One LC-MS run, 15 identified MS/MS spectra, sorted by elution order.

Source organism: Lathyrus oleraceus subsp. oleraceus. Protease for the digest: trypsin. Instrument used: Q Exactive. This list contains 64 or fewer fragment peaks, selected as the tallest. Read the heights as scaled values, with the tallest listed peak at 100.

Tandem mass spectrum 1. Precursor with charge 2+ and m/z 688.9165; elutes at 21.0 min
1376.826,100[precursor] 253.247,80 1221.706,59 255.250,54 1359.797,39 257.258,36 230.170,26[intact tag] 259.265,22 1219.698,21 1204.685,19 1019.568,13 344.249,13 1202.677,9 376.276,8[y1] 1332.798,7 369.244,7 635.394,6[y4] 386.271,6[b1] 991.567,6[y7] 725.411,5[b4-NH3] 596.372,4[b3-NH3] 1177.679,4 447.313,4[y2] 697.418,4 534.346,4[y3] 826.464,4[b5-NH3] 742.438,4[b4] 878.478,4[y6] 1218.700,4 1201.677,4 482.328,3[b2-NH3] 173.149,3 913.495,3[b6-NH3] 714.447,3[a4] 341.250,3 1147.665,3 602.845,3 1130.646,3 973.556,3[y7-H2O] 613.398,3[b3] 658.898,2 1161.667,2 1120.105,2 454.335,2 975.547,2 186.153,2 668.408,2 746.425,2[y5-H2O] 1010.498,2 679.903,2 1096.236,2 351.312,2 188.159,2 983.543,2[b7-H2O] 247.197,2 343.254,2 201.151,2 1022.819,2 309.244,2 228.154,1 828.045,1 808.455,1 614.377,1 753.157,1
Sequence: [TMT6plex]-RINETSAK[TMT6plex] (probable)
Elemental formula: C53[13C]8H107N15[15N]2O18 | Mass error: -0.3 ppm | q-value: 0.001

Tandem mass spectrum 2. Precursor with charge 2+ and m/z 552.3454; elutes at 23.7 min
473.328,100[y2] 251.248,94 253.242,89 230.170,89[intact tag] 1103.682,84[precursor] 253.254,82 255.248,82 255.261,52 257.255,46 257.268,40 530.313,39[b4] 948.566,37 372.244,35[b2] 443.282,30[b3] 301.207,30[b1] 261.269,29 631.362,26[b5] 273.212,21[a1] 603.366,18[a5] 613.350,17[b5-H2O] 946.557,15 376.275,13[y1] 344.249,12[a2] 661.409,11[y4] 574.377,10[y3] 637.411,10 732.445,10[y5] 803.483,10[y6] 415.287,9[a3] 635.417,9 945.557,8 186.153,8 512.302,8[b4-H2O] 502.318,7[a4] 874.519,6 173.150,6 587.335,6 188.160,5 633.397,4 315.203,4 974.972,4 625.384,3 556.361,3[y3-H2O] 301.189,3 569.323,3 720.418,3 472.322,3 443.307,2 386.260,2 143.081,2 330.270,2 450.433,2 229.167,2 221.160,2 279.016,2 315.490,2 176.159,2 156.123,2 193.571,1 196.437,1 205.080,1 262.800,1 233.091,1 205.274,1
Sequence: [TMT6plex]-AAASTPK[TMT6plex] (secure)
Elemental formula: C43[13C]8H88N10[15N]2O14 | Mass error: +0.9 ppm | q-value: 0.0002

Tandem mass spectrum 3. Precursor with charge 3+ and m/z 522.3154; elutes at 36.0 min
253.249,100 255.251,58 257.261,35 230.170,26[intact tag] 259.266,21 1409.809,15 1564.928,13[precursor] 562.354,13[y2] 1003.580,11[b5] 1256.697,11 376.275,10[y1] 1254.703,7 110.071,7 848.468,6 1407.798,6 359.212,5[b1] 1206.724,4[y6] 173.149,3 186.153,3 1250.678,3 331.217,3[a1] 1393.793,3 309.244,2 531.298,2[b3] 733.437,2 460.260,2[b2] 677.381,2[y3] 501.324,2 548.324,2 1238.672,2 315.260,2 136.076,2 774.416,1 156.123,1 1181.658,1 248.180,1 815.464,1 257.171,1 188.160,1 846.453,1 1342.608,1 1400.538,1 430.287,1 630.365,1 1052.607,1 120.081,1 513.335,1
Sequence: [TMT6plex]-ETAK[TMT6plex]DWK[TMT6plex] (probable)
Elemental formula: C63[13C]12H120N13[15N]3O19 | Mass error: +0.9 ppm | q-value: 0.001

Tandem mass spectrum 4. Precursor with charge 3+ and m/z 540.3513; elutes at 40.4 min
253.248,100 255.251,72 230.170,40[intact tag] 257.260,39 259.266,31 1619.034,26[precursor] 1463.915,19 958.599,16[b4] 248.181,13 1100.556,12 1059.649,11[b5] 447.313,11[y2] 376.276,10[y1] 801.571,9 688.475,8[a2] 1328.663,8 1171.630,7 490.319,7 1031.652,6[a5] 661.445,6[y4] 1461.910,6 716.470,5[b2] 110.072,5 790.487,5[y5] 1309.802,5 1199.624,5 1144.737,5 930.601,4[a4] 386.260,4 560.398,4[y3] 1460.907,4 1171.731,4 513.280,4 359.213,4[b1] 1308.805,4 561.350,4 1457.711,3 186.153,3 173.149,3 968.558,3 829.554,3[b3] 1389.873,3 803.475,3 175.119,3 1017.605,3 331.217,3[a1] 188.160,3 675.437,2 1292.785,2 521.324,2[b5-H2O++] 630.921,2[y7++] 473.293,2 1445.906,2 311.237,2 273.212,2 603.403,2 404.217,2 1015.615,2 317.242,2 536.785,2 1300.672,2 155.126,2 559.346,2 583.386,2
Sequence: [TMT6plex]-EK[TMT6plex]IETIAK[TMT6plex] (secure)
Elemental formula: C65[13C]12H134N13[15N]3O20 | Mass error: +2.9 ppm | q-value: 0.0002

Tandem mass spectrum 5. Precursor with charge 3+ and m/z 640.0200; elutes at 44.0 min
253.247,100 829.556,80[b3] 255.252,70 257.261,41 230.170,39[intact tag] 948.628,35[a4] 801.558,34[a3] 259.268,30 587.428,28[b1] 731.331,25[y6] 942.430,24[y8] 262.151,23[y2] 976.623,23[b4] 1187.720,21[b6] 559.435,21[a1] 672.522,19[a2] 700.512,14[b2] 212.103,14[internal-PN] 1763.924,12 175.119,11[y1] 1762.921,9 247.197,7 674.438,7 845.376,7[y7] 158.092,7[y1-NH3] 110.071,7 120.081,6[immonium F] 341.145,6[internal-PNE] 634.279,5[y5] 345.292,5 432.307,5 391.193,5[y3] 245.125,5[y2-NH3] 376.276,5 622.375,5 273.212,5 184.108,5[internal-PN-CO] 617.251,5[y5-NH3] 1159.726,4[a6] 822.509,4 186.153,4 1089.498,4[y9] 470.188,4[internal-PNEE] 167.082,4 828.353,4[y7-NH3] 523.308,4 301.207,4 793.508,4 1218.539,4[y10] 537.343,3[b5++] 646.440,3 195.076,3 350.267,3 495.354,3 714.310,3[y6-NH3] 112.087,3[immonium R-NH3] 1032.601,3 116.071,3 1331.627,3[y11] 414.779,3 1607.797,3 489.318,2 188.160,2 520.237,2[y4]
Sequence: [TMT6plex]-K[TMT6plex]IEFPNPNEESR (secure)
Elemental formula: C79[13C]8H138N20[15N]2O26 | Mass error: +1.0 ppm | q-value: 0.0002

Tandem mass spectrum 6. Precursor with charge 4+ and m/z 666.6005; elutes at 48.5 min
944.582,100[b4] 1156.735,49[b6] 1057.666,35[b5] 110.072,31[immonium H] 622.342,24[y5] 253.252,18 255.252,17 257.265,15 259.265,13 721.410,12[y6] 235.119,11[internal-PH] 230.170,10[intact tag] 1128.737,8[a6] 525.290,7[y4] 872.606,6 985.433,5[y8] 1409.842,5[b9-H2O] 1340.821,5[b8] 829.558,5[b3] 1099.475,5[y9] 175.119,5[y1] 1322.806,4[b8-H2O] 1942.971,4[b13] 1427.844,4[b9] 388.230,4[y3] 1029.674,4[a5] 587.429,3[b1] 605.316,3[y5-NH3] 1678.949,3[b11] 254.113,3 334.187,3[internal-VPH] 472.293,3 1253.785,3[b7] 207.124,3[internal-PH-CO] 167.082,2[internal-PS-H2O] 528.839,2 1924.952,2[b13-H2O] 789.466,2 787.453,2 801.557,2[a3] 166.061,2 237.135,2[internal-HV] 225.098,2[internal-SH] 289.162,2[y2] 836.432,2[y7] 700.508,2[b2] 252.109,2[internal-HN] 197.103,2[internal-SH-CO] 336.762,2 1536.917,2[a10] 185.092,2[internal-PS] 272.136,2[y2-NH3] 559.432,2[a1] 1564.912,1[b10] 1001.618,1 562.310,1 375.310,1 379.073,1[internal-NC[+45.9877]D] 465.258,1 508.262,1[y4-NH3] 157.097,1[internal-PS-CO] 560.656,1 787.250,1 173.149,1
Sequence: [+229.1629]-K[+229.1629]LEDIVPSSHNC[+45.9877]DVPHVNR (probable)

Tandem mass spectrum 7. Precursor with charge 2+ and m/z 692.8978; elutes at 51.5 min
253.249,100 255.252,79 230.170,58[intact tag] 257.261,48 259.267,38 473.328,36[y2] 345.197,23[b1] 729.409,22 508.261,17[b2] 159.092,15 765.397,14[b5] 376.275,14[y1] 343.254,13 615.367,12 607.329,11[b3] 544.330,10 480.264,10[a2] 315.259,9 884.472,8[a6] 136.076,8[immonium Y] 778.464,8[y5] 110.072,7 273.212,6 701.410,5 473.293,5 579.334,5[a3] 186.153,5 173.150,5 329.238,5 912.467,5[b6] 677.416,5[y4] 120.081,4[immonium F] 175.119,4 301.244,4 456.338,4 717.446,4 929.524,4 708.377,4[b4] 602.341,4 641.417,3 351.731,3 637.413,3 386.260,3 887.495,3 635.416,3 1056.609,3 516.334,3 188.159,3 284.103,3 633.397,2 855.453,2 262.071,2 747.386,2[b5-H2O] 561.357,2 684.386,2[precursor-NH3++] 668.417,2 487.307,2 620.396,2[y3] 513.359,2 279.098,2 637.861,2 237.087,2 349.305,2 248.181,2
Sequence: [TMT6plex]-DYVTGFPK[TMT6plex] (secure)
Elemental formula: C60[13C]8H103N11[15N]2O17 | Mass error: +0.5 ppm | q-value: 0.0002

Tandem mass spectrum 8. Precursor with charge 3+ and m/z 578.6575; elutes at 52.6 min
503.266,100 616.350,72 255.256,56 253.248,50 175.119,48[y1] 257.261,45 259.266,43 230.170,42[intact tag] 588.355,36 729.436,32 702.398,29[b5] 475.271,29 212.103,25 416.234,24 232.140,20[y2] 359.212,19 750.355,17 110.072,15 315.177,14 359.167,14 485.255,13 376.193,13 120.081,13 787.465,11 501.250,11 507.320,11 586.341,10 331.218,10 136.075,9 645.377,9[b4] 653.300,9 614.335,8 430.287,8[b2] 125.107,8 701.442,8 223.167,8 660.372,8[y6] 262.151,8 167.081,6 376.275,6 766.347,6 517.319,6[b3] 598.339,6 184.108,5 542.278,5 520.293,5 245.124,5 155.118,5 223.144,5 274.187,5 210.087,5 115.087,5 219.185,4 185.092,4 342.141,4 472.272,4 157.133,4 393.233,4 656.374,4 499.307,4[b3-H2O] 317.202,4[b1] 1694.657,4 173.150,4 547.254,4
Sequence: [TMT6plex]-SLSQGVTTASIIDGR (probable)
Elemental formula: C70[13C]4H129N20[15N]O26 | Mass error: -0.9 ppm | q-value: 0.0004

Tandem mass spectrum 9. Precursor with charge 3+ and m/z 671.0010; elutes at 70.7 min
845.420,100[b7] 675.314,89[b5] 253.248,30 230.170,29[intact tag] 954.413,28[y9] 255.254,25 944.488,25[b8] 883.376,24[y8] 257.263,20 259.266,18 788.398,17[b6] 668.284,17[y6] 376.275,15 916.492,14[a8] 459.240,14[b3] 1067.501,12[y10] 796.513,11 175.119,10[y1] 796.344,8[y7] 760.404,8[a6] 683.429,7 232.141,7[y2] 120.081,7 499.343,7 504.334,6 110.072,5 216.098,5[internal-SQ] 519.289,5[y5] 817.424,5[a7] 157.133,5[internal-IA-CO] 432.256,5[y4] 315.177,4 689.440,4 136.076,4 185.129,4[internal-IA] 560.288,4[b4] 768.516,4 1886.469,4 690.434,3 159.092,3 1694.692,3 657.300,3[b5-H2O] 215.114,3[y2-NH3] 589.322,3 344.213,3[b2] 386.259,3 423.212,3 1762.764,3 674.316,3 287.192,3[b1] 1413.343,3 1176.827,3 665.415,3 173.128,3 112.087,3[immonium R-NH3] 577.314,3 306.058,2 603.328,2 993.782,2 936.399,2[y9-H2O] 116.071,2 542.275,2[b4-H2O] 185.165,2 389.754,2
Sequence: [+229.1629]-GGDTDLGVIASQC[+45.9877]SSLGR (probable)

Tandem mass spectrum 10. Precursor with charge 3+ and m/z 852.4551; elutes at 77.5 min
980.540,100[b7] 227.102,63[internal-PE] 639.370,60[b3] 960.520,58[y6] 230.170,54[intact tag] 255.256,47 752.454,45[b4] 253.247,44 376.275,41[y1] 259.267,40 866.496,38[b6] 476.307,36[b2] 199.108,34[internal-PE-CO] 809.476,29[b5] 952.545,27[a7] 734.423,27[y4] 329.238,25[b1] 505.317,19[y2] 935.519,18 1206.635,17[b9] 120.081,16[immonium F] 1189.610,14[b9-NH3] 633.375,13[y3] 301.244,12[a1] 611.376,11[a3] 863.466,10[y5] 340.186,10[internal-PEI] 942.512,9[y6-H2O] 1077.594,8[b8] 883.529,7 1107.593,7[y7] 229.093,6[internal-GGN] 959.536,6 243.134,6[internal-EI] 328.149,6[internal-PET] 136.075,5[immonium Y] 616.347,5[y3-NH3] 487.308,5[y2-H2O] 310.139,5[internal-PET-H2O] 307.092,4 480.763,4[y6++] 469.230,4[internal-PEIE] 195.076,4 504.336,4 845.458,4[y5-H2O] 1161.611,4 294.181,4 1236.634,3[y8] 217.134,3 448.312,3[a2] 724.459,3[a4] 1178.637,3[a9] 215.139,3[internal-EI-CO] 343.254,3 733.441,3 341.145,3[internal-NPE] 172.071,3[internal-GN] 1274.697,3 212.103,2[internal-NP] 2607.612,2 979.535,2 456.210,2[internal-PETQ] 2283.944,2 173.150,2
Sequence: [TMT6plex]-VFYLGGNPEIEFPETQEK[TMT6plex] (secure)
Elemental formula: C113[13C]8H181N23[15N]2O35 | Mass error: +2.9 ppm | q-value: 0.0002

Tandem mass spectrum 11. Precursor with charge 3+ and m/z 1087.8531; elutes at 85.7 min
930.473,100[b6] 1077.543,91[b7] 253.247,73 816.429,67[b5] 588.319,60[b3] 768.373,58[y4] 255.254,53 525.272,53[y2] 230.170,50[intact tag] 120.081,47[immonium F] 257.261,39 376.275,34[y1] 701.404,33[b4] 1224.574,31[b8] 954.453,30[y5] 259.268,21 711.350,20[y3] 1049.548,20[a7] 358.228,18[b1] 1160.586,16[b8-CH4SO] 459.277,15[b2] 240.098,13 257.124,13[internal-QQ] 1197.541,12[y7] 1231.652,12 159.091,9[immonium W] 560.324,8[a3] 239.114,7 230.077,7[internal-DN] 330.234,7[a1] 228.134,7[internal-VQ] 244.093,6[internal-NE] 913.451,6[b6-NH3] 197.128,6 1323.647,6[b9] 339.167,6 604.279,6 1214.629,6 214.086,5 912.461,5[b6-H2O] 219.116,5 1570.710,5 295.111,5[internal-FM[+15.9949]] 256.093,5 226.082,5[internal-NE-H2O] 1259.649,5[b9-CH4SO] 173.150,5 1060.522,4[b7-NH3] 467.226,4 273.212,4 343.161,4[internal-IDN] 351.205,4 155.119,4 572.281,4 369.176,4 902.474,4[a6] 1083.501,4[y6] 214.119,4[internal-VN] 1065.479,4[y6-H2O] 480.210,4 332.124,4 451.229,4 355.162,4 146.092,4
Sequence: [+229.1629]-QTEIDNFM[+15.9949]VQQLDGTVNEWGWC[+45.9877]K[+229.1629] (probable)

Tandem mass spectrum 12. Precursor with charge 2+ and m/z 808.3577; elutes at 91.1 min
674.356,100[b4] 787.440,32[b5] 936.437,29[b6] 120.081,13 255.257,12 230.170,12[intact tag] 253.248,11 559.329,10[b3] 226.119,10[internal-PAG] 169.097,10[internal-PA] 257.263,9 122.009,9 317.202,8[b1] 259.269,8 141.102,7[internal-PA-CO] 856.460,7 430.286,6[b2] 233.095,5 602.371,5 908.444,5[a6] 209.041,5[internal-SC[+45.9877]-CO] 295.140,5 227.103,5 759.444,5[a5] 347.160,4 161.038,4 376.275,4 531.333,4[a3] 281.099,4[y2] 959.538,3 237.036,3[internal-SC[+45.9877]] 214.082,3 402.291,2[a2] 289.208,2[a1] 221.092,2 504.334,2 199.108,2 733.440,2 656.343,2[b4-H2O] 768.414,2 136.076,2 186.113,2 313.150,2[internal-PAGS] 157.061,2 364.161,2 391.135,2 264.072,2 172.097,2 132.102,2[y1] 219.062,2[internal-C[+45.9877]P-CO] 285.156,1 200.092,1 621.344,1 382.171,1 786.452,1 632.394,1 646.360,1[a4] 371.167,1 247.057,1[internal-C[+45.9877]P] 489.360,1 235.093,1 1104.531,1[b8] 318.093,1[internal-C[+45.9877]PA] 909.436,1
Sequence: [+229.1629]-SLEDIC[+45.9877]PAGSSC[+45.9877]L (probable)

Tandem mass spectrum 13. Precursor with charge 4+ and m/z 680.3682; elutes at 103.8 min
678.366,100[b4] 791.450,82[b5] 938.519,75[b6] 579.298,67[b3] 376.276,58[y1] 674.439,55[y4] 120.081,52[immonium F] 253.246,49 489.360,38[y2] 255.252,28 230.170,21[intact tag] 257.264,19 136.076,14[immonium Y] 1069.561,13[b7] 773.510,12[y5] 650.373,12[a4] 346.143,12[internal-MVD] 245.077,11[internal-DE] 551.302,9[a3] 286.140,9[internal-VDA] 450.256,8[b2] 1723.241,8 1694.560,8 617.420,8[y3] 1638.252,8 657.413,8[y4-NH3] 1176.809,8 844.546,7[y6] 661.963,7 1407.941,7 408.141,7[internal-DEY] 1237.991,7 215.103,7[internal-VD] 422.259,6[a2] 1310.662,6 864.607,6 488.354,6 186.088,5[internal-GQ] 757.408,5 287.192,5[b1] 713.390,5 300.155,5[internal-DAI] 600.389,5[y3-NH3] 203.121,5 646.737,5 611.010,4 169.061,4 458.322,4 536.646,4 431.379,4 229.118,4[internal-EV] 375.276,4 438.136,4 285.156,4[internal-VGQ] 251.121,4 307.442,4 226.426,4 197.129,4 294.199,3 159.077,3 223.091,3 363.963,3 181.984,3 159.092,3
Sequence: [TMT6plex]-GYEVLFMVDAIDEYAVGQLK[TMT6plex] (secure)
Elemental formula: C120[13C]8H198N24[15N]2O36S | Mass error: +1.7 ppm | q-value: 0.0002

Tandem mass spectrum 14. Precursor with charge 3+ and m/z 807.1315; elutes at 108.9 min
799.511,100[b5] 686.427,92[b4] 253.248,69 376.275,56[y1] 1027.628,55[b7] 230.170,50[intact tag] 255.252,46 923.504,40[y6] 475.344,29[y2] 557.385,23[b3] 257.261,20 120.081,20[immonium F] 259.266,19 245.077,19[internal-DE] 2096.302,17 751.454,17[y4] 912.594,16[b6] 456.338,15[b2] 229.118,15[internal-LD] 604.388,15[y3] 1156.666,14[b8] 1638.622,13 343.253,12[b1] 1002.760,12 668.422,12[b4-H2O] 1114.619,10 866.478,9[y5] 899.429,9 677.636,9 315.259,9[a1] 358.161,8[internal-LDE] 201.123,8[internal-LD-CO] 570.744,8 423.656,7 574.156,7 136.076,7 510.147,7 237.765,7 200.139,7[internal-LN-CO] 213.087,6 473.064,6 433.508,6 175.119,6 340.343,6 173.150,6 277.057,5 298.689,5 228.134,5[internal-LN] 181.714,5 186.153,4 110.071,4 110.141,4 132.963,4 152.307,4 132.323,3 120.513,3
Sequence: [TMT6plex]-ILTELLDELNIGDFEVK[TMT6plex] (secure)
Elemental formula: C105[13C]8H185N21[15N]2O34 | Mass error: +2.6 ppm | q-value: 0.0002

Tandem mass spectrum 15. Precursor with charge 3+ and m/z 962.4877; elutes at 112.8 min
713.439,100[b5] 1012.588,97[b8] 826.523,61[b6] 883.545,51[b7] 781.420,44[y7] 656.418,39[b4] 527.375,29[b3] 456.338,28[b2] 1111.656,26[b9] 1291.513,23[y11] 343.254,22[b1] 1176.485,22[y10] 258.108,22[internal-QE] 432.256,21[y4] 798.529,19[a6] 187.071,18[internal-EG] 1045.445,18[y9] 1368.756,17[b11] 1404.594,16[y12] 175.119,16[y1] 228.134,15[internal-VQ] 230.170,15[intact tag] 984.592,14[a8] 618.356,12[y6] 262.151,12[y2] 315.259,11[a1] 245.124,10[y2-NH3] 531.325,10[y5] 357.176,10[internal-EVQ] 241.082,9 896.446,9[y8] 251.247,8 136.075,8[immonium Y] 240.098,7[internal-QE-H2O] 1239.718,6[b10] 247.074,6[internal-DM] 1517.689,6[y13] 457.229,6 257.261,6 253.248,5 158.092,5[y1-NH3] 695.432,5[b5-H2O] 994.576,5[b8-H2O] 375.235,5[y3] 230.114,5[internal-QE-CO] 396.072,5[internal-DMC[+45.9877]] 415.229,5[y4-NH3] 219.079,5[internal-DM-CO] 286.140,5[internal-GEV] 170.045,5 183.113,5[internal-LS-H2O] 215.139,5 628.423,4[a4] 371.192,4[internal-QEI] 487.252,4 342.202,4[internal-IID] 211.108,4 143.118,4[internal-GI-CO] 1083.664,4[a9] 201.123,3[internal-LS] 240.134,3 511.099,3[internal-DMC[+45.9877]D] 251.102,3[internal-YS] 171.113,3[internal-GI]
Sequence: [+229.1629]-ILAEGIGEVQEIIDMC[+45.9877]DYSVGLSR (probable)